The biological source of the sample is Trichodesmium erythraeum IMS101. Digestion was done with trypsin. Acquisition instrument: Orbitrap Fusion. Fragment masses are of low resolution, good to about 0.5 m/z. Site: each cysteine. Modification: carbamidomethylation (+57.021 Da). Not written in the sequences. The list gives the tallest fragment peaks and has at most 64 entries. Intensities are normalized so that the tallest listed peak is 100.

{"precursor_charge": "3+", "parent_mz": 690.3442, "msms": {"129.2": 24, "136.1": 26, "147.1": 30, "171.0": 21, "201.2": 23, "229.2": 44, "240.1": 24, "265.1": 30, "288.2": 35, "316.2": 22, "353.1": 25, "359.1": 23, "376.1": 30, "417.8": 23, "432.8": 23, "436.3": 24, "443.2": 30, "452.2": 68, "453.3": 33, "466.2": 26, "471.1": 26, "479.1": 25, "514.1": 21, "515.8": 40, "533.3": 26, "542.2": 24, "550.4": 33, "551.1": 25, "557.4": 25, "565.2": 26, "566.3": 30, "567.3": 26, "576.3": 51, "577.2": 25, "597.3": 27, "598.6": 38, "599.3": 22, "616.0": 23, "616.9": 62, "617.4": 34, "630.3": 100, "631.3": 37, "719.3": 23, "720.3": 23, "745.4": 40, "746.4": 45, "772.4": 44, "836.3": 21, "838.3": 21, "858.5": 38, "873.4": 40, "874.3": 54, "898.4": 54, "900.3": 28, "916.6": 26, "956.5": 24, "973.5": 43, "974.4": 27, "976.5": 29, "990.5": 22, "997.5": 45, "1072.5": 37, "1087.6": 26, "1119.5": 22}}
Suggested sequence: NTHVIM[Oxidation]GEVVDIDPEEKK 99%
Mods: oxidation on M6 | Monoisotopic mass: 2068.0147 Da | Error: -1.9 ppm | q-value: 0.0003
Fragment ions: y1 = 147.1; y4 = 533.3; y5 = 630.3; y6 = 745.4; y7 = 858.5; y8 = 973.5; y9 = 1072.5; b3 = 353.1; b4 = 452.2; b5 = 565.2; b8 = 898.4; b9 = 997.5; y8-NH3 = 956.5; b11-H2O++ = 597.3; y5 iso1 = 631.3; y8 iso1 = 974.4